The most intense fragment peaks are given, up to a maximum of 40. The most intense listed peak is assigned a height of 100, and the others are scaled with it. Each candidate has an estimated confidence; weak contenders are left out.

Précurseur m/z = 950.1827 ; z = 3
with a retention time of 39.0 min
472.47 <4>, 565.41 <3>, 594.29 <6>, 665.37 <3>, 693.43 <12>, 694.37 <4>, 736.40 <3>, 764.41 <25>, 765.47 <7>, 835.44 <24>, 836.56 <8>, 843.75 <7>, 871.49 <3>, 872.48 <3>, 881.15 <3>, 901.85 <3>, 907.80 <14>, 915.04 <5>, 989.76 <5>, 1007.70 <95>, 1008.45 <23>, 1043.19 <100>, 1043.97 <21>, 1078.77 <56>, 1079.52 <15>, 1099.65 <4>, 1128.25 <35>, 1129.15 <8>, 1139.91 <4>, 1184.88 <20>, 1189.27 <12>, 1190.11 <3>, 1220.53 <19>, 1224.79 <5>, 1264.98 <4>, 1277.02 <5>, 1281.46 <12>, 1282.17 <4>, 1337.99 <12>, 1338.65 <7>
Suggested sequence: GAPALALVAAPRPDASYQDIDNAVALLR (99%)
Molecular formula: C126H206N36O39
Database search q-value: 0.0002
Order not fixed by the main ion series: G1-A2, P3-L5, P11-R12, P13-Q18, D19-I20, D21-V24
Fragment annotation:
472.47 <4> y4, 565.41 <3> unknown, 594.29 <6> b7, 665.37 <3> a8, 693.43 <12> b8, 694.37 <4> b8 13C, 736.40 <3> a9, 764.41 <25> b9, 765.47 <7> b9 13C, 835.44 <24> b10, 836.56 <8> b10 13C, 843.75 <7> unknown, 871.49 <3> y8, 872.48 <3> unknown, 881.15 <3> y16(2+), 901.85 <3> unknown, 907.80 <14> y26(3+), 915.04 <5> unknown, 989.76 <5> b20(2+), 1007.70 <95> y18(2+), 1008.45 <23> unknown, 1043.19 <100> y19(2+), 1043.97 <21> unknown, 1078.77 <56> y20(2+), 1079.52 <15> unknown, 1099.65 <4> y10, 1128.25 <35> y21(2+), 1129.15 <8> unknown, 1139.91 <4> unknown, 1184.88 <20> y22(2+), 1189.27 <12> b24(2+), 1190.11 <3> unknown, 1220.53 <19> y23(2+), 1224.79 <5> b25(2+), 1264.98 <4> unknown, 1277.02 <5> unknown, 1281.46 <12> b26(2+), 1282.17 <4> unknown, 1337.99 <12> b27(2+), 1338.65 <7> unknown

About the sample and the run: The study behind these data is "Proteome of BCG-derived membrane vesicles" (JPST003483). Sample: Mycobacterium tuberculosis variant bovis BCG. Conditions of this sample: strain: BCG; material: membrane vesicles; extract: SDS-PAGE in-gel tryptic digest. The protease used was trypsin. Instrument: LTQ Orbitrap Velos Pro. Fragments were measured at unit resolution, so match them within 0.5 m/z.